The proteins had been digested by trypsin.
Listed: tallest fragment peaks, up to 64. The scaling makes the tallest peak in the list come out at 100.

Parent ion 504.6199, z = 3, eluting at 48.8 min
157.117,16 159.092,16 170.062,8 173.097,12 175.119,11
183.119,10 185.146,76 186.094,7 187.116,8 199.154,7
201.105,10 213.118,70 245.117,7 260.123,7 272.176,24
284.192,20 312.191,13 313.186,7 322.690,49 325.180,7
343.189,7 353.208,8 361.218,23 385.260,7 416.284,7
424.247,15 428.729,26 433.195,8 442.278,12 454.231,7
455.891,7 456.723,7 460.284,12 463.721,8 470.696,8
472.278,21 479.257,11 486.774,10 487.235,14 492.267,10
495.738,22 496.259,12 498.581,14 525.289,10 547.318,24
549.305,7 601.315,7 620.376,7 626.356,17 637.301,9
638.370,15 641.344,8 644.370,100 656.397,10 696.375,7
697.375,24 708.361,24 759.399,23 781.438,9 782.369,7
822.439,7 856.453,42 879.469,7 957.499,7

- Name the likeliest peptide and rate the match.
  - VIALSATPDPSVVSR (very high)

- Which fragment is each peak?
  y6 644.37, y6(2+) 322.69, y8 856.45, y8(2+) 428.73, y5 547.32, y7 759.40, y3 361.22, b3 284.19, y6-H2O 626.36, y4 460.28, y4-H2O 442.28, y1 175.12, y9(2+) 479.26, b7 656.40, y13-H2O(2+) 641.34, internal-SAT 260.12, y9 957.50

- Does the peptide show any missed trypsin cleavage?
  No, none.